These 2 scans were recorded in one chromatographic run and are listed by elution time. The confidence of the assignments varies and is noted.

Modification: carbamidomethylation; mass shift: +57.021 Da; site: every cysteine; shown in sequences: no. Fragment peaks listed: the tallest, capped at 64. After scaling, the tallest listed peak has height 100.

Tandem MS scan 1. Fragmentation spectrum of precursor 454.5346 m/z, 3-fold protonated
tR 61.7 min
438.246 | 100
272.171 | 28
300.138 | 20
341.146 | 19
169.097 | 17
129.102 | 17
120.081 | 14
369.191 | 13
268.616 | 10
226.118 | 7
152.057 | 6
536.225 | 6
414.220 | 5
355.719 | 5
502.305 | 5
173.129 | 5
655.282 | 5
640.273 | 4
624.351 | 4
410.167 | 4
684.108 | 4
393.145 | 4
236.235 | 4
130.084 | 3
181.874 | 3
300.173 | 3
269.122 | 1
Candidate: PAMPQDSVPS[+79.9663]PR [0.80]
Assigned peaks:
438.246 | 100 y4-H3PO4
272.171 | 28 y2
300.138 | 20 b3
341.146 | 19 PQD internal
169.097 | 17 b2
129.102 | 17 unknown
120.081 | 14 unknown
369.191 | 13 unknown
268.616 | 10 y4²⁺
226.118 | 7 PQ internal
152.057 | 6 unknown
536.225 | 6 y4
414.220 | 5 unknown
355.719 | 5 unknown
502.305 | 5 unknown
173.129 | 5 unknown
655.282 | 5 unknown
640.273 | 4 b6
624.351 | 4 y6-H3PO4
410.167 | 4 y7-H2O²⁺
684.108 | 4 unknown
393.145 | 4 unknown
236.235 | 4 unknown
130.084 | 3 unknown
181.874 | 3 unknown
300.173 | 3 unknown
269.122 | 1 unknown

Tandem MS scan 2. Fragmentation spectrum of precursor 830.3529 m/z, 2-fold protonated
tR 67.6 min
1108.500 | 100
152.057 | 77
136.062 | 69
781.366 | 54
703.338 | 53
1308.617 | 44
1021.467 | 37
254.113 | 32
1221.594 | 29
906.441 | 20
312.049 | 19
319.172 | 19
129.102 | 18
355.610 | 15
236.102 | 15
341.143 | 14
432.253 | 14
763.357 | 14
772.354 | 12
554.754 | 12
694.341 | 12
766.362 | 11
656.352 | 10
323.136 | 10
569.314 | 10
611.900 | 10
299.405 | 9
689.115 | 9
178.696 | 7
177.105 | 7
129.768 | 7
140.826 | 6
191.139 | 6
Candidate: SS[+79.9663]PSLSDSYSHLSGR [0.85]; or S[+79.9663]SPSLSDSYSHLSGR [0.15]
Mass error: -1.5 ppm; Explained intensity: 58%; Bond coverage: 10 of 14; Taxon: Homo sapiens
Assigned peaks, taking the likeliest candidate:
1108.500 | 100 y10
152.057 | 77 unknown
136.062 | 69 unknown
781.366 | 54 precursor-H3PO4²⁺
703.338 | 53 y13²⁺
1308.617 | 44 y12
1021.467 | 37 y9
254.113 | 32 b3-H3PO4
1221.594 | 29 y11
906.441 | 20 y8
312.049 | 19 unknown
319.172 | 19 y3
129.102 | 18 unknown
355.610 | 15 unknown
236.102 | 15 unknown
341.143 | 14 b4-H3PO4
432.253 | 14 y4
763.357 | 14 unknown
772.354 | 12 unknown
554.754 | 12 y10²⁺
694.341 | 12 unknown
766.362 | 11 unknown
656.352 | 10 y6
323.136 | 10 unknown
569.314 | 10 y5
611.900 | 10 unknown
299.405 | 9 unknown
689.115 | 9 unknown
178.696 | 7 unknown
177.105 | 7 unknown
129.768 | 7 unknown
140.826 | 6 unknown
191.139 | 6 unknown

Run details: Organism: Homo sapiens. The study asks how bone marrow adipocytes change the signalling of acute lymphoblastic leukaemia cells. Nalm-6 cells were co-cultured with 3T3-L1 adipocytes or pre-adipocytes for 24 or 72 h, then profiled by label-free phosphoproteomics. There were two biological replicates per condition, each injected twice. Conditions of this sample: strain: Nalm-6; material: leukaemia cells isolated from co-culture; health: acute lymphoblastic leukaemia; medium: RPMI 1640 with 10% FBS; extract: phosphopeptides (TiO2 enrichment). The protein sample was treated with trypsin for digestion. Spectra were acquired on Q Exactive.